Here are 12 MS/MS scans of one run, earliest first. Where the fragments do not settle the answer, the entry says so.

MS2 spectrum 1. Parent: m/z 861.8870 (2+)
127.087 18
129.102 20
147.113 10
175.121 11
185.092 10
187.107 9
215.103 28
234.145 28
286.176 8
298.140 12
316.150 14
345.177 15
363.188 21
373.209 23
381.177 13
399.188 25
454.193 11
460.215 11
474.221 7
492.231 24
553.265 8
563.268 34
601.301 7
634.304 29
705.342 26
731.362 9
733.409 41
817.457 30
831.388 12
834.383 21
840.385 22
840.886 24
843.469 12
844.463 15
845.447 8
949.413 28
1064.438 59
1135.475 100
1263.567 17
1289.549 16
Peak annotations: 147.113 -> y1 +K; 234.145 -> y2 +S; 363.188 -> y3 +E; 492.231 -> y4 +E; 563.268 -> y5 +A; 634.304 -> y6 +A; 705.342 -> y7 +A; 834.383 -> y8 +E; 949.413 -> y9 +D; 1064.438 -> y10 +D; 1135.475 -> y11 +A; 215.103 -> b2 +VD; 316.150 -> b3 +T; 129.102 -> y1-H2O; 345.177 -> y3-H2O; 474.221 -> y4-H2O; 298.140 -> b3-H2O; 399.188 -> b4-H2O; 187.107 -> a2; 373.209 -> int(TTK[+42.0106])
Putative peptide: VDTTK[+42.0106]ADDEAAAEESK at M+1
Confidence: fairly confident, 90%

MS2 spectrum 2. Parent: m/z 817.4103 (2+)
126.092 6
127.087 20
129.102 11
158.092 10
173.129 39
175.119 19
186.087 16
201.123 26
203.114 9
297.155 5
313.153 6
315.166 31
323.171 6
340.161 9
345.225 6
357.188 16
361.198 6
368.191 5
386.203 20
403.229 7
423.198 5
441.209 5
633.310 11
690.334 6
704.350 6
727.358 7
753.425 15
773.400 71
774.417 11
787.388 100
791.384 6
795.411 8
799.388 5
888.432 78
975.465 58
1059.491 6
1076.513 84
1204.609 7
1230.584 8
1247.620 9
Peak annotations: 175.119 -> y1 +R; 361.198 -> y2 +W; 633.310 -> y5 +GNT; 704.350 -> y6 +A; 791.384 -> y7 +S; 888.432 -> y8 +P; 975.465 -> y9 +S; 1076.513 -> y10 +T; 201.123 -> b2 +TV; 315.166 -> b3 +N; 386.203 -> b4 +A; 158.092 -> y1-NH3; 1059.491 -> y10-NH3; 297.155 -> b3-H2O; 368.191 -> b4-H2O; 727.358 -> b7-NH3; 173.129 -> a2; 186.087 -> int(NA); 313.153 -> int(PSAG); 126.092 -> imm(K(ac)-NH3)
Putative peptide: TVNAK[+42.0106]TSPSAGNTWR at M+2
Confidence: confident, 99%

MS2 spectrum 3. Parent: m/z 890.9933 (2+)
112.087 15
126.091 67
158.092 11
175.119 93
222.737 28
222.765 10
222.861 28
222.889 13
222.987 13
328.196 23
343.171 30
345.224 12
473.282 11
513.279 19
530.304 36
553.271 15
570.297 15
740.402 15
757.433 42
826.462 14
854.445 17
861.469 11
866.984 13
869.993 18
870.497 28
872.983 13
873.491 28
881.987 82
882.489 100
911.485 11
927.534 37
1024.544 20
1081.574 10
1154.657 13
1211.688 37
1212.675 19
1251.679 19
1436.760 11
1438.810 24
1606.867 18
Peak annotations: no assignments
Putative peptide: no confident match

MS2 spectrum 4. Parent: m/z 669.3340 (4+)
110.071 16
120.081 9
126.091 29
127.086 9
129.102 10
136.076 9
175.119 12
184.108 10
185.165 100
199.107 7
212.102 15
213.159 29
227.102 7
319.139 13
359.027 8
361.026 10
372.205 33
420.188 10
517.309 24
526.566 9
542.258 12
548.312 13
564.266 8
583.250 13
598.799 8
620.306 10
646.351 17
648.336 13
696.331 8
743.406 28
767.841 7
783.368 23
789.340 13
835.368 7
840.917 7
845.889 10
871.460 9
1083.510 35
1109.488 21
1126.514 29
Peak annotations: 175.119 -> y1 +R; 517.309 -> y5; 646.351 -> y6 +E; 743.406 -> y7 +P; 372.205 -> y7++; 871.460 -> y9 +GA; 789.340 -> b13++; 526.566 -> b13+++; 845.889 -> b14++ +L; 564.266 -> b14+++; 110.071 -> imm(H); 120.081 -> imm(F)
Putative peptide: NFHTHK[+43.0058]GSFPHDELIGAPEGSVVR
Confidence: doubtful, 25%

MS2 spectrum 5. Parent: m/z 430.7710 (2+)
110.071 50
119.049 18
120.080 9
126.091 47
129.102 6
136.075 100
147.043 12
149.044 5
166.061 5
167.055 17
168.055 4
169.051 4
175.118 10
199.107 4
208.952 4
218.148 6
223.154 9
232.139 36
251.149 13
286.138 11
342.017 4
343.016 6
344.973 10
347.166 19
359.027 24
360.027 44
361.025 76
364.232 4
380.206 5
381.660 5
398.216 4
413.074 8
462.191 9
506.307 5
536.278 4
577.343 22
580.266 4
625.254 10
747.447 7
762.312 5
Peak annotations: 175.118 -> y1 +R; 506.307 -> y4 +LAF; 577.343 -> y5 +A; 747.447 -> y6 +K[+42.0106]; 120.080 -> imm(F); 126.091 -> imm(K(ac)-NH3)
Putative peptide: LK[+42.0106]ALAFR
Confidence: leaning, 80%

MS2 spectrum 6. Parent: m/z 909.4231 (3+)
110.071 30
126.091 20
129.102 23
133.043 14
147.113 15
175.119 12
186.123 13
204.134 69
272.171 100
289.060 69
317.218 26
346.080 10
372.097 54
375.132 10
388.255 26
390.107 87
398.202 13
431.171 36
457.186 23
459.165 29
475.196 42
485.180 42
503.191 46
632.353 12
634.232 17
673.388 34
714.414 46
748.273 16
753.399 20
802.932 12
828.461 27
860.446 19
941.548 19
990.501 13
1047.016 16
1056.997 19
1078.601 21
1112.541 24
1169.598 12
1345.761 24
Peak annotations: 175.119 -> y1 +R; 1056.997 -> y19++; 110.071 -> imm(H); 133.043 -> imm(C(cam))
Putative peptide: VEGNDVGYGSIC[+57.0215]AAGPHAC[+57.0215]TLHWVR
Confidence: tentative, 50%

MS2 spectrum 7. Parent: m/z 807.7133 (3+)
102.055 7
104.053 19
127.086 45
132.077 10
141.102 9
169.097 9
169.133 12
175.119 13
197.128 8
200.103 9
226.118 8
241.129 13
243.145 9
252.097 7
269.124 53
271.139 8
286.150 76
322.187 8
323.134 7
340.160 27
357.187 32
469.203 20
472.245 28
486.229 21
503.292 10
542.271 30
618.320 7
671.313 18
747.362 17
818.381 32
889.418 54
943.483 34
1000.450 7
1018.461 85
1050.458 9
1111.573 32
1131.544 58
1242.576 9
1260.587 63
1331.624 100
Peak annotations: 175.119 -> y1 +R; 503.292 -> y5; 618.320 -> y6 +D; 747.362 -> y7 +E; 943.483 -> y9 +PV; 472.245 -> y9++; 1111.573 -> y11 +PA; 286.150 -> y3-NH3; 243.145 -> y5-H2O++; 102.055 -> imm(E); 104.053 -> imm(M)
Putative peptide: K[+43.0058]PPYFEGMGMEPAPVEDISGAR
Confidence: tentative, 40%

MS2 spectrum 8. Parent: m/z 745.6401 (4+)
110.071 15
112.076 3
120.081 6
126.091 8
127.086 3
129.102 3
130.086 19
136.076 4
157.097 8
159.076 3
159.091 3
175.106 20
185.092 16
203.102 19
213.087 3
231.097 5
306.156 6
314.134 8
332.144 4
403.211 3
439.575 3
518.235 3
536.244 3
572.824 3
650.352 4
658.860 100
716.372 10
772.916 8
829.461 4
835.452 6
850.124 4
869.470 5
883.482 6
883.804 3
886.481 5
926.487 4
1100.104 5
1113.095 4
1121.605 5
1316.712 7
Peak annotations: 306.156 -> y2 +MR; 403.211 -> y3 +P; 1316.712 -> y11; 658.860 -> y11++; 439.575 -> y11+++; 716.372 -> y12++ +D; 772.916 -> y13++ +L; 829.461 -> y14++ +L; 886.481 -> y15++ +N; 1121.605 -> y19++; 883.482 -> y23+++; 926.487 -> y24+++ +E; 203.102 -> b2 +TT; 332.144 -> b3 +E; 572.824 -> y9-H2O++; 650.352 -> y11-NH3++; 1113.095 -> y19-NH3++; 185.092 -> b2-H2O; 314.134 -> b3-H2O; 175.106 -> a2; 213.087 -> int(DP); 231.097 -> int(TE); 110.071 -> imm(H); 120.081 -> imm(F)
Putative peptide: TTETPAHPTTK[+43.0058]NLLDPGFELTLRPMR
Confidence: doubtful, 35%

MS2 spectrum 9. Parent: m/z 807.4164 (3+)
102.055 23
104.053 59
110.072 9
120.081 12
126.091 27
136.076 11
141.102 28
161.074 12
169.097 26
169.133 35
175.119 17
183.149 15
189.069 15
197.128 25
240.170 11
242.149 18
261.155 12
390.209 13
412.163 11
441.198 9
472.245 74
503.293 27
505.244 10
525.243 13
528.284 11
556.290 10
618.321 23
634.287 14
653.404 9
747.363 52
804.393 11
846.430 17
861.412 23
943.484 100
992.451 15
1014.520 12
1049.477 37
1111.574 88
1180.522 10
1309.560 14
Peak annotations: no assignments
Putative peptide: no reliable match

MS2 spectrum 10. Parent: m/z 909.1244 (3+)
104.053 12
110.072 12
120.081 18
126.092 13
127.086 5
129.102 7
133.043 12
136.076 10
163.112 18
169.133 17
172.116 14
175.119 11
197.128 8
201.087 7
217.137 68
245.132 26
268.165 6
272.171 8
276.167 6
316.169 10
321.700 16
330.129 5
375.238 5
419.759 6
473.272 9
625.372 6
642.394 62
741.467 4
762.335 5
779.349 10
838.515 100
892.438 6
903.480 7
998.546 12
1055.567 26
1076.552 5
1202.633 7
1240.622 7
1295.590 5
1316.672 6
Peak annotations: 175.119 -> y1 +R; 276.167 -> y2 +T; 375.238 -> y3 +V; 642.394 -> y5 +PK[+42.0106]; 321.700 -> y5++; 741.467 -> y6 +V; 838.515 -> y7 +P; 419.759 -> y7++; 998.546 -> y8 +C[+57.0215]; 1055.567 -> y9 +G; 1202.633 -> y10 +F; 1316.672 -> y11 +N; 1240.622 -> y22++; 245.132 -> b2 +MI; 316.169 -> b3 +A; 1295.590 -> b12; 625.372 -> y5-NH3; 217.137 -> a2; 169.133 -> int(PV-CO); 197.128 -> int(PV); 201.087 -> int(AE); 268.165 -> int(PK[+42.0106]); 330.129 -> int(AEE); 104.053 -> imm(M); 110.072 -> imm(H); 120.081 -> imm(F); 126.092 -> imm(K(ac)-NH3); 133.043 -> imm(C(cam))
Putative peptide: MIAEEGLADHIDLNFGC[+57.0215]PVPK[+42.0106]VTR at M+1
Confidence: confident, 99%

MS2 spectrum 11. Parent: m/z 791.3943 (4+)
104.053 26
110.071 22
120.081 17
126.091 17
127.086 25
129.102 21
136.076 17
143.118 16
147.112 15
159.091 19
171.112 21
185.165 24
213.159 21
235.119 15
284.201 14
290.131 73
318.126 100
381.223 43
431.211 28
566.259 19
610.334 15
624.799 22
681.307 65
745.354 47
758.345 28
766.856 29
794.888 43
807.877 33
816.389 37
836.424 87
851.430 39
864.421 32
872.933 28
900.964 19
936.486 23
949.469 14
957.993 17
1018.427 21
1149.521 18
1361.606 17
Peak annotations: 147.112 -> y1 +K; 381.223 -> y3 +PH; 610.334 -> y6 +GTA; 836.424 -> y8 +PE; 1361.606 -> y13; 681.307 -> y13++; 318.126 -> b2 +MW; 431.211 -> b3 +L; 1149.521 -> b11; 129.102 -> y1-H2O; 1018.427 -> b10-H2O; 290.131 -> a2; 171.112 -> int(VA); 185.165 -> int(LV-CO); 213.159 -> int(LV); 235.119 -> int(HP); 104.053 -> imm(M); 110.071 -> imm(H); 126.091 -> imm(K(ac)-NH3); 143.118 -> imm(K(ac)); 159.091 -> imm(W)
Putative peptide: MWLTN[+0.9840]GGTSSLVAVLVK[+42.0106]SDEGHPEGTAPHK at M+1
Confidence: fairly confident, 90%

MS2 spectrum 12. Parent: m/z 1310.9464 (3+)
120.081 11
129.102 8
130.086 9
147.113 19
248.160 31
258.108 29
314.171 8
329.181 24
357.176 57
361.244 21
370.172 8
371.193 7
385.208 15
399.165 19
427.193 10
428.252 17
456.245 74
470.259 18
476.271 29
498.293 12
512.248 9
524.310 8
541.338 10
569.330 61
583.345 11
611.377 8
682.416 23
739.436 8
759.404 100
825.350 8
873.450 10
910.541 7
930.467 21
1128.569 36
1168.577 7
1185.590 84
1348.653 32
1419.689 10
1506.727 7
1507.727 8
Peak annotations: 147.113 -> y1 +K; 248.160 -> y2 +T; 361.244 -> y3 +L; 476.271 -> y4 +D; 759.404 -> y6 +PW; 873.450 -> y7 +N; 930.467 -> y8 +G; 1128.569 -> y10 +PT; 1185.590 -> y11 +G; 1348.653 -> y12 +Y; 1419.689 -> y13 +A; 1506.727 -> y14 +S; 258.108 -> b3 +AAD; 357.176 -> b4 +V; 456.245 -> b5 +V; 569.330 -> b6 +I; 682.416 -> b7 +L; 739.436 -> b8 +G; 129.102 -> y1-H2O; 130.086 -> y1-NH3; 329.181 -> a4; 428.252 -> a5; 541.338 -> a6; 314.171 -> int(DVV); 370.172 -> int(PTGN); 385.208 -> int(ADVV); 399.165 -> int(PWD); 512.248 -> int(PWDL); 120.081 -> imm(F); 1507.727 -> y14 M+1
Putative peptide: AADVVILGK[+42.0106]TNMDEFAMGSSTENSAYGPTGNPWDLTK at M+1
Confidence: confident, 98%

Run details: The sample was taken from Streptomyces coelicolor. The study maps lysine acetylation and succinylation in Streptomyces coelicolor and tests how deleting the sirtuin-type deacylases CobB1 and CobB2 changes them. Wild type was profiled for the acetylome, and wild type, ∆SccobB1 and ∆SccobB2 were quantified in three biological replicates after antibody enrichment of acetylated or succinylated peptides. Conditions of this sample: strain: M145; material: mycelium cells; medium: TSB with 50 mM glucose; time: log phase, 2 days. Proteins were subjected to digestion with trypsin. Mass spectrometer: Q Exactive HF-X. Fragmentation method: HCD.